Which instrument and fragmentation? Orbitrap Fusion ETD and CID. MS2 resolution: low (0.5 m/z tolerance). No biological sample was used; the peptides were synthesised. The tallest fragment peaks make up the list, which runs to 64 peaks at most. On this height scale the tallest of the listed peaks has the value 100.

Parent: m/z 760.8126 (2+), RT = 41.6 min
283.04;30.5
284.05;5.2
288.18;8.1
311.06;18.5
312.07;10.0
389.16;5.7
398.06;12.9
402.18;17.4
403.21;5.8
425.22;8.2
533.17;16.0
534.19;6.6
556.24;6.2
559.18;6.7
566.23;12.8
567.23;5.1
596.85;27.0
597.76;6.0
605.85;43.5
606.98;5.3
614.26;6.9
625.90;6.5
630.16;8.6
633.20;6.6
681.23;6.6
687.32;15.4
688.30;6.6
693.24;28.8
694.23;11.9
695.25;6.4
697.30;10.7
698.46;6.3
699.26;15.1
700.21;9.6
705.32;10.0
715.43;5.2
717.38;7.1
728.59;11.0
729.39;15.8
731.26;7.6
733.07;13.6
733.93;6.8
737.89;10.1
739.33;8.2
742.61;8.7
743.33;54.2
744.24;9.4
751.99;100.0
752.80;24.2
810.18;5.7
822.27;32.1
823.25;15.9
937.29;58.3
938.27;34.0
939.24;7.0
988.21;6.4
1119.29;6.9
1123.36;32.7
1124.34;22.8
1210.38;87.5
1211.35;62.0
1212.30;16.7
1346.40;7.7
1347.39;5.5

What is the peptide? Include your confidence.
FYSWDEC(cam)MNLR (prob. 0.90)

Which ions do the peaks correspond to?
* 288.18 = y2
* 402.18 = y3
* 533.17 = y4
* 693.24 = y5
* 822.27 = y6
* 937.29 = y7
* 1123.36 = y8
* 1210.38 = y9
* 605.85 = y9++
* 687.32 = y10++
* 311.06 = b2
* 398.06 = b3
* 699.26 = b5
* 988.21 = b7
* 1119.29 = b8
* 1346.40 = b10
* 596.85 = y9-H2O++
* 566.23 = b4-H2O
* 681.23 = b5-H2O
* 810.18 = b6-H2O
* 283.04 = a2
* 556.24 = a4
* 751.99 = parent-H2O++
* 403.21 = y3 isotope
* 534.19 = y4 isotope
* 567.23 = b4-H2O isotope
* 694.23 = y5 isotope
* 823.25 = y6 isotope
* 938.27 = y7 isotope
* 1124.34 = y8 isotope
* 1211.35 = y9 isotope
* 1347.39 = b10 isotope

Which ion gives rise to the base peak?
That peak, m/z 751.99, is parent-H2O++: the whole peptide after loss of water.